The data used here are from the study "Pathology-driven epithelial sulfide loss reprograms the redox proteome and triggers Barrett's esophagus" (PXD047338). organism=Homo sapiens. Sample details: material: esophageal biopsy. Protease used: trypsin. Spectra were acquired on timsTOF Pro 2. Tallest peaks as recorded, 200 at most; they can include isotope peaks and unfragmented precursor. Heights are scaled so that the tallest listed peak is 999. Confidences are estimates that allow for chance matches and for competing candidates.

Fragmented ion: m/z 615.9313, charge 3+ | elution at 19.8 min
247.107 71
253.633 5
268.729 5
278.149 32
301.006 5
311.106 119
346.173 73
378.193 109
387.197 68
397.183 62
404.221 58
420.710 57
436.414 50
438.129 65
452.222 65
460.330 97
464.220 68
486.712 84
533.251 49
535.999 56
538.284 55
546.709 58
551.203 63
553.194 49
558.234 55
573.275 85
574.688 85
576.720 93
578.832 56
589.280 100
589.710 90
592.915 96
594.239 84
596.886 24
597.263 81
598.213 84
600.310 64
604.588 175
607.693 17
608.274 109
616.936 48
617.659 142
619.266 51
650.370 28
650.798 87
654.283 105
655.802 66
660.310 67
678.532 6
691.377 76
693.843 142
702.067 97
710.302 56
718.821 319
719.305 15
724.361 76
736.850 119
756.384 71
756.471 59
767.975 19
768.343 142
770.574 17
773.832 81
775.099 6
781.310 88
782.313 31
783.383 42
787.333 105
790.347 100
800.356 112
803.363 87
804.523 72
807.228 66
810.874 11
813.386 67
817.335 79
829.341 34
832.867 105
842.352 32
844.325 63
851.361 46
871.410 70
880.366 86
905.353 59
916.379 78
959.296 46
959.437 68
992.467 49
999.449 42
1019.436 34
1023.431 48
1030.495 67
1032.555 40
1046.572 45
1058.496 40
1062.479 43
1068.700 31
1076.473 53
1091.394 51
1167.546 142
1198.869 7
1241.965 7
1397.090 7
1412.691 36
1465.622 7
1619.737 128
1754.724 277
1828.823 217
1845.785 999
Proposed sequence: YM[Oxidation]VENHGEDYKAM[Oxidation]AR [fairly confident]
Modified residues: oxidation on M2 and oxidation on M13
Chemical formula: C77H116N22O27S2
Precursor mass error: -5.5 ppm
Intensity explained: 18%
Bonds covered: 7 of 14
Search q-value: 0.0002
Neutral mass: 1844.772 Da
Ion assignments: 718.82 y12^2, 768.34 y13^2, 311.11 b2, 378.19 y6^2, 654.28 y11^2, 832.87 y14-H2O^2, 597.26 y10^2, 691.38 y6-CH4SO, 346.17 b3-CH4SO, 247.11 b2-CH4SO, 464.22 y4, 710.30 y12-NH3^2, 1091.39 b9, 992.47 y9-CH4SO, 999.45 y8, 829.34 b7-H2O